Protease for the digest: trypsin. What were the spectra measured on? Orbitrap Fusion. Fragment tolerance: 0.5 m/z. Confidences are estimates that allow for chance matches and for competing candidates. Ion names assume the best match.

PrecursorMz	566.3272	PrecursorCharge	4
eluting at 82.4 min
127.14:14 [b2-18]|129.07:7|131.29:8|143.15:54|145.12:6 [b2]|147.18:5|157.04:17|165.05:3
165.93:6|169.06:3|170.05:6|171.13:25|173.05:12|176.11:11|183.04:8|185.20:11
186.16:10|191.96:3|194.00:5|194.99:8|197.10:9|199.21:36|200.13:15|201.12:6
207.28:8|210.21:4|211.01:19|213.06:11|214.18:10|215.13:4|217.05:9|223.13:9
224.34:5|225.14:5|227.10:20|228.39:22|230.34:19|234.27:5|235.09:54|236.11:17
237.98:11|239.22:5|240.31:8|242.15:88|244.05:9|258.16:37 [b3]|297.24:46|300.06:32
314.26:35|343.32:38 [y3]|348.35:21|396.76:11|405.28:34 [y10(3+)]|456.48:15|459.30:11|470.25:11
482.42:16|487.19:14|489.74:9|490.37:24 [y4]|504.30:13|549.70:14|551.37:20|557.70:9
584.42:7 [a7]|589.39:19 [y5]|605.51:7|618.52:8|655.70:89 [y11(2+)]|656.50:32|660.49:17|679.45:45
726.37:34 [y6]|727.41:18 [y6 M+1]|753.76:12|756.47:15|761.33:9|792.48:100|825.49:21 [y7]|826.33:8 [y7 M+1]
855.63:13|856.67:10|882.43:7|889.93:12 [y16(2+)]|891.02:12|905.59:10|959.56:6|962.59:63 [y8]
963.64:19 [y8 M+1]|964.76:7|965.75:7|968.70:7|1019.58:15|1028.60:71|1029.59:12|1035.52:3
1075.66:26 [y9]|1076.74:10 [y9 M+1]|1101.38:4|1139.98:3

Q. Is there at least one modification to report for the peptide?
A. Nope.

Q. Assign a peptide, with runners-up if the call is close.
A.
* SGLIIAGLEVPHLHVHVFPAR | 99%

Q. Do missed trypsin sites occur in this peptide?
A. No site was missed.

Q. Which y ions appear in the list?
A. y3, y4, y5, y6, y7, y8, y9, y10, y11 and y16.

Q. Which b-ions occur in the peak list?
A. b2 and b3.

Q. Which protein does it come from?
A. HIT family protein (MSMEG_5871, A0R4K9), residues 84 to 104; it is shared, with other genes numbering 1.